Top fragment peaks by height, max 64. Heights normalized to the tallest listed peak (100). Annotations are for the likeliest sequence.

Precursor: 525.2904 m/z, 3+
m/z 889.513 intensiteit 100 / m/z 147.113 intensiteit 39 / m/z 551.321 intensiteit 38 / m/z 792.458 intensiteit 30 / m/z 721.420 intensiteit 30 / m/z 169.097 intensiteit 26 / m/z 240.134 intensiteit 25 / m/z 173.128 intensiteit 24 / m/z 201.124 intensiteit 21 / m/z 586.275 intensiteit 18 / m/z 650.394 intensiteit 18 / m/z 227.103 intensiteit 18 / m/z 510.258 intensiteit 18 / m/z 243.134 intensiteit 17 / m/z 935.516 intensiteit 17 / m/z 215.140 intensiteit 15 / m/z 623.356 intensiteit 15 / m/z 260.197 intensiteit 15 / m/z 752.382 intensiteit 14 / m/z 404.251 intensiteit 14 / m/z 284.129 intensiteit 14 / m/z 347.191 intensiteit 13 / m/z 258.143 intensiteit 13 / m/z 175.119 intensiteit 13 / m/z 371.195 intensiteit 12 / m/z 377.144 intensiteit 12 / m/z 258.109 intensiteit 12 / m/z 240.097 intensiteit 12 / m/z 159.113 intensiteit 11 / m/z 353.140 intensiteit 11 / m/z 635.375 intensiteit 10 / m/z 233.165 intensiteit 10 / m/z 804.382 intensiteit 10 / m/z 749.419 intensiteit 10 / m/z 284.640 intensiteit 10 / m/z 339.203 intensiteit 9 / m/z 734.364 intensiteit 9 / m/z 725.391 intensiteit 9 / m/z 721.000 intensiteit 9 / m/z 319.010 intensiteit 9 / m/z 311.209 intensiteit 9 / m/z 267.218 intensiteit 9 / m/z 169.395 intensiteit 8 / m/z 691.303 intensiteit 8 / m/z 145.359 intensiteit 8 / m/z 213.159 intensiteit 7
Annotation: {"147.113": "y1", "260.197": "y2", "404.251": "y4", "551.321": "y5", "650.394": "y6", "721.420": "y7", "792.458": "y8", "889.513": "y9", "243.134": "b2", "371.195": "b3", "586.275": "b5", "215.140": "a2", "169.097": "int PA", "173.128": "int SL-CO", "201.124": "int SL", "240.097": "int EQ-H2O", "240.134": "int PAA", "258.109": "int EQ", "258.143": "int GSL", "339.203": "int VPAA"}
Top candidate: LEQQSVPAAVFGSLK [secure]
Monoisotopic mass: 1572.8512 Da
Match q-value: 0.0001
From protein: Pre-mRNA-splicing factor SYF1 (XAB2, Q9HCS7)
Residues whose order the peaks leave open: L1-E2, Q4-S5, G12-S13

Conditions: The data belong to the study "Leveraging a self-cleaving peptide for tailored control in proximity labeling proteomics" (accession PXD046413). The sample originates from Homo sapiens. Experimental condition: material: cells; extract: streptavidin pull-down of biotinylated proteins. Protease: trypsin. Acquisition was done on Q Exactive HF. Fragment m/z values are singly charged equivalents where a charge could be assigned, and as recorded otherwise.